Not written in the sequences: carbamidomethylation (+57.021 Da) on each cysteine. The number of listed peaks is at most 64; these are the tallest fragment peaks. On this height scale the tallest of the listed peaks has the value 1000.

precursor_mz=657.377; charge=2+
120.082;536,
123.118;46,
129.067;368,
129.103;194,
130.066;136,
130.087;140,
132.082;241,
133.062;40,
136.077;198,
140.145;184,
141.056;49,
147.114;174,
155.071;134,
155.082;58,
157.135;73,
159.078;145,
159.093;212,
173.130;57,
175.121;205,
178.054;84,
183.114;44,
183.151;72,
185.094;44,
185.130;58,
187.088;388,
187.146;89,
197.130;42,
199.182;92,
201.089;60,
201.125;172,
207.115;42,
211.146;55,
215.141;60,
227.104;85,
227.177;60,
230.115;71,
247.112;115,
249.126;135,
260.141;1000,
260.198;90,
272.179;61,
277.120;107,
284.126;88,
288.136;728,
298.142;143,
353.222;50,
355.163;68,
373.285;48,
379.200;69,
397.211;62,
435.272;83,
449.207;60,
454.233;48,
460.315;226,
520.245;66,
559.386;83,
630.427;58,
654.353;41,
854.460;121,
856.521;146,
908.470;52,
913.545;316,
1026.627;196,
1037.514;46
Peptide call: TWLGPEAVSLLK, 99%
Modified residues: none
Intensity explained: 44%
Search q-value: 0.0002
From protein: Motile sperm domain-containing protein 2 (MOSPD2, Q8NHP6)
Location: 200-211
Taxon: Homo sapiens
Residues the ladder does not order: T1-W2, P5-E6
Annotated peaks:
m/z 147.114: y1
m/z 260.198: y2
m/z 373.285: y3
m/z 460.315: y4
m/z 559.386: y5
m/z 630.427: y6
m/z 856.521: y8
m/z 913.545: y9
m/z 1026.627: y10
m/z 288.136: b2
m/z 129.103: y1-H2O
m/z 130.087: y1-NH3
m/z 260.141: a2
m/z 284.126: int(GPE)
m/z 298.142: int(PEA)
m/z 355.163: int(GPEA)
m/z 397.211: int(LGPE)
m/z 159.093: imm W

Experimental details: This sample is of Homo sapiens origin. Recorded for this sample: strain: Jurkat clone E6-1; material: cells; medium: RPMI-1640 with 10% FBS. Digest: trypsin. Acquired on Q Exactive. Charge deconvolution was applied to those fragments whose charge was readable.